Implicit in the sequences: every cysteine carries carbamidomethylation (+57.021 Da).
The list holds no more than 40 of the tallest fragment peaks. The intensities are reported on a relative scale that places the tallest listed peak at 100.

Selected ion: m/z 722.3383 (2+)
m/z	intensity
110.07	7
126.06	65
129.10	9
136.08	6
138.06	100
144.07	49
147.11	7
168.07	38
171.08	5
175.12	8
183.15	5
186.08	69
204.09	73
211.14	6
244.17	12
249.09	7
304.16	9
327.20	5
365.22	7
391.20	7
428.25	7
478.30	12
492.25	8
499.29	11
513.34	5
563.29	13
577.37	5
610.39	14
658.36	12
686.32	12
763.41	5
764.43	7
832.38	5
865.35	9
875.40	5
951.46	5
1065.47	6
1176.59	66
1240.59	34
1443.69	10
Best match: TSTGMTVATM[+15.9949]PK with O-linked sugar of composition HexNAc1 (+203.079 Da); the site is not settled (good)
Peaks accounted for:
147.11 y1+
244.17 y2+
391.20 y3+
492.25 y4+
563.29 y5+
763.41 y7+
951.46 y9+
129.10 y1-H2O+
327.20 y3-CH4SO+
428.25 y4-CH4SO+
499.29 y5-CH4SO+
171.08 b2-H2O+
832.38 b9-H2O+
138.06 ox HexNAc fragment
144.07 ox HexNAc fragment
168.07 ox HexNAc-2H2O
186.08 ox HexNAc-H2O
204.09 ox HexNAc
1240.59 Y0+
1443.69 Y1+
249.09 int(TM[+15.9949])

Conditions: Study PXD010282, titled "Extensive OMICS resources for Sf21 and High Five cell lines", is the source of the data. Species in the dataset: Spodoptera frugiperda and Trichoplusia ni. Sample details: strain: Sf21; material: cells; extract: tryptic peptides, high pH reversed-phase prefractionated; method: MaxQuant Andromeda peak list, HCD FTMS. enzyme=trypsin. Charge deconvolution was applied to those fragments whose charge was readable.